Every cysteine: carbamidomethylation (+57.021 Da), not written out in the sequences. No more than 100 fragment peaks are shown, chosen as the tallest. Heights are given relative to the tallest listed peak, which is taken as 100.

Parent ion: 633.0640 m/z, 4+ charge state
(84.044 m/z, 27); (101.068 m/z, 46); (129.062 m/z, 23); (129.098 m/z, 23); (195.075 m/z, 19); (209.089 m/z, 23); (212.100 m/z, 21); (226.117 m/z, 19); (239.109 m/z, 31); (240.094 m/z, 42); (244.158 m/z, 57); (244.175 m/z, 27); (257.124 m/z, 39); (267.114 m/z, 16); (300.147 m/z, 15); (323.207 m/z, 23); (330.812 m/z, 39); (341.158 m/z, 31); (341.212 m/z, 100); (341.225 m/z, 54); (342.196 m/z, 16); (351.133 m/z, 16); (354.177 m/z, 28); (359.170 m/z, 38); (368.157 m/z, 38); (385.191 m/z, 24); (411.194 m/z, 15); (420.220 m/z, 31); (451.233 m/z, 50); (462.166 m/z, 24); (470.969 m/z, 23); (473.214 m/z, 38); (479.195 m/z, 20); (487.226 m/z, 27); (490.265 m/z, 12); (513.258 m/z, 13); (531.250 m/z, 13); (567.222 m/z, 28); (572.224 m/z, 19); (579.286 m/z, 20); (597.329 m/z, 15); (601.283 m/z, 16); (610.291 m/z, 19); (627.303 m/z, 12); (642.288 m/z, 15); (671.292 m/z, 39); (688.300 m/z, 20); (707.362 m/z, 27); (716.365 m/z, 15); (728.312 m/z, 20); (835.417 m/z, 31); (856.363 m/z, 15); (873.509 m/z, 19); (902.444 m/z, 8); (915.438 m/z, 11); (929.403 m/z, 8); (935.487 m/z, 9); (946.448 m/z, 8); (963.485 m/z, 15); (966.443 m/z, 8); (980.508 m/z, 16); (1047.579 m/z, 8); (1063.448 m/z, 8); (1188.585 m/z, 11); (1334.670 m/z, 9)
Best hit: NPFNQSGQQPPPQQQQQQQPPK (confidence 90%)
Precursor mass error: +4.4 ppm | Bond coverage: 8 of 21 | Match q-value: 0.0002 | Order taken from the database: N1-P2, Q5-S6, G7-P10, P12-Q17, P20-K22
Labelled peaks: 341.212 y3; 359.170 b3; 473.214 b4; 341.158 b3-H2O; 420.220 int QPPP; 354.177 int QQP; 84.044 Imm-Q-NH3; 487.226 int PFNQ; 323.207 y3-H2O; 212.100 b2; 688.300 b6; 579.286 int PPQQQ; 195.075 b2-NH3; 610.291 int PQQQQ; 716.365 y12(2+); 411.194 int GQQP; 597.329 y5; 856.363 b8-NH3; 1334.670 y11

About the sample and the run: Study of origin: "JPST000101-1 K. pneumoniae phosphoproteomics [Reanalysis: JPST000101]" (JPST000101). This sample is of Klebsiella pneumoniae origin. Sample details: extract: phosphopeptide enrichment. Peptides were produced with trypsin as the protease. Spectra were acquired on TripleTOF 5600.